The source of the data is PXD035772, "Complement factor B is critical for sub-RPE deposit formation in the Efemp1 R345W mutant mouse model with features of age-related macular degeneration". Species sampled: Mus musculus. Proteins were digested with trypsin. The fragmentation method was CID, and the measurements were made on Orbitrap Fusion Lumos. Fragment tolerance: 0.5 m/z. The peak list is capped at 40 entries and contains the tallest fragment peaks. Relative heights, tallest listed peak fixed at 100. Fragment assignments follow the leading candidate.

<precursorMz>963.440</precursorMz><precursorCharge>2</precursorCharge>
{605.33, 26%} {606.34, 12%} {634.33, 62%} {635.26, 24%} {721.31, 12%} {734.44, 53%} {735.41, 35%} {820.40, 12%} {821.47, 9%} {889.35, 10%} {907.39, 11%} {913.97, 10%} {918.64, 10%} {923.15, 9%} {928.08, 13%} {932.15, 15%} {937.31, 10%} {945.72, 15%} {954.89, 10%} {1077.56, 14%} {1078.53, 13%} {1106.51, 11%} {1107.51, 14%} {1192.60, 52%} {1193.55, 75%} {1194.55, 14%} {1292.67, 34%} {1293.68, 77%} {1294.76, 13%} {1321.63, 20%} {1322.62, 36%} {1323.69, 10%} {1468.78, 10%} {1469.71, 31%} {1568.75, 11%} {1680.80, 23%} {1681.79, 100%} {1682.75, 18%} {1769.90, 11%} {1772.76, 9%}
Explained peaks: 605.33 y5, 734.44 y6, 1106.51 y10, 1292.67 y12, 634.33 b3, 721.31 b4, 820.40 b5, 907.39 b6, 1077.56 b8, 1192.60 b9, 1321.63 b10, 1468.78 b11, 1680.80 b13, 889.35 b6-H2O, 1293.68 a10, 635.26 b3 isotope
Candidate sequences:
- [TMT6plex]-EC[Carbamidomethyl]DSVSAVDEFPDAR [almost certain, 99%]
Mods: a TMT 6/10/11-plex tag on the N-terminus and carbamidomethylation on C2
Explained intensity: 47%
Species: Mus musculus